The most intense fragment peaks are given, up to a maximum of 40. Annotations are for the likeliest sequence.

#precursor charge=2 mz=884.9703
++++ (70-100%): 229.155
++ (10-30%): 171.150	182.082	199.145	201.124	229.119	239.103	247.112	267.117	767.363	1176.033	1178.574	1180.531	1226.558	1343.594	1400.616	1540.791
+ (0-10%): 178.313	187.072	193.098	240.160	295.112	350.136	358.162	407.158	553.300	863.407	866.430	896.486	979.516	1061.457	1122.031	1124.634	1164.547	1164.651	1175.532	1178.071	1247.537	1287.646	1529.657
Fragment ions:
- 201.124: a(2)
- 229.119: b(2)
- 229.155: y(2)
- 1124.634: y(11)
- 1287.646: b(12)
- 1540.791: b(15)
ID: VETTDVNGKTLEGPVPL (0.90)
PTMs: none; Monoisotopic mass: 1767.9254 Da; Intensity explained: 30%; Source protein: Cadherin-13 (CDH13, P55290); Protein positions: 215-231; Organism: Homo sapiens

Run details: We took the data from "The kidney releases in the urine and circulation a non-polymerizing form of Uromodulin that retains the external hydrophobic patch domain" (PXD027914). The sample analysed here came from Homo sapiens. Sample conditions: method: Orbitrap Fusion Lumos, chymotrypsin digest, EThcD. The proteins had been digested by chymotrypsin. Fragmented by HCD.